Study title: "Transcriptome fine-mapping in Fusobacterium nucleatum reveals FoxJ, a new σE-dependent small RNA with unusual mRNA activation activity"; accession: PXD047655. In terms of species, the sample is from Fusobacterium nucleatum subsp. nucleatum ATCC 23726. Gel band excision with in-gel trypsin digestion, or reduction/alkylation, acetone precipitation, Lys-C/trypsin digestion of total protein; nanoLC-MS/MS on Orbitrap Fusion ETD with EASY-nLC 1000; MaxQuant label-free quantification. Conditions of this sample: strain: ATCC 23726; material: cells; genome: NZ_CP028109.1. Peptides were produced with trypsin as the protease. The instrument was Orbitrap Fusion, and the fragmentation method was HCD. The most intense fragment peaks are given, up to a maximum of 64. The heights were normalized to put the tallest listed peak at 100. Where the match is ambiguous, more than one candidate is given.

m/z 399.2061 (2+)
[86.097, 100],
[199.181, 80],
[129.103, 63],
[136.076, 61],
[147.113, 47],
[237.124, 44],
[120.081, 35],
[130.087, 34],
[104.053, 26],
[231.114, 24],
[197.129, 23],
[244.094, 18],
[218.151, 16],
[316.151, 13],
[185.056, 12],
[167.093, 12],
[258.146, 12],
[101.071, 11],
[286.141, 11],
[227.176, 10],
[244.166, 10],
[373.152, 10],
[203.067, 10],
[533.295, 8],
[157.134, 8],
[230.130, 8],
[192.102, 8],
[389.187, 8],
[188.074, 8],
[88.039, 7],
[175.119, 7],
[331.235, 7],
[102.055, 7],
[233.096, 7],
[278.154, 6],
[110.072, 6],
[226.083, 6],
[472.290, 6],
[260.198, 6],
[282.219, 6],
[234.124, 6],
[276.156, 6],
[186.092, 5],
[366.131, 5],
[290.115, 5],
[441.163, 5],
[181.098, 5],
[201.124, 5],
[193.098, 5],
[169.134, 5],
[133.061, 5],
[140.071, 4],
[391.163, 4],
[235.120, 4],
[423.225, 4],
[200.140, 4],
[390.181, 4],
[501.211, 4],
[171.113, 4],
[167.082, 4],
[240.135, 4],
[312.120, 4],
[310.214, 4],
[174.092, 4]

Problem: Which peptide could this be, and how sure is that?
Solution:
  TYSDLAK [95%]

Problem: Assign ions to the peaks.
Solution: 86.10 Imm-L/I, 129.10 y1-H2O, 136.08 Imm-Y, 147.11 y1, 237.12 a2, 130.09 y1-NH3, 218.15 y2, 316.15 SDL internal, 258.15 y5-H2O++, 533.30 y5, 88.04 Imm-D, 331.24 y3, 366.13 YSD internal, 201.12 y2-NH3, 200.14 y2-H2O

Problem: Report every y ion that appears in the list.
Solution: y1, y2, y3 and y5.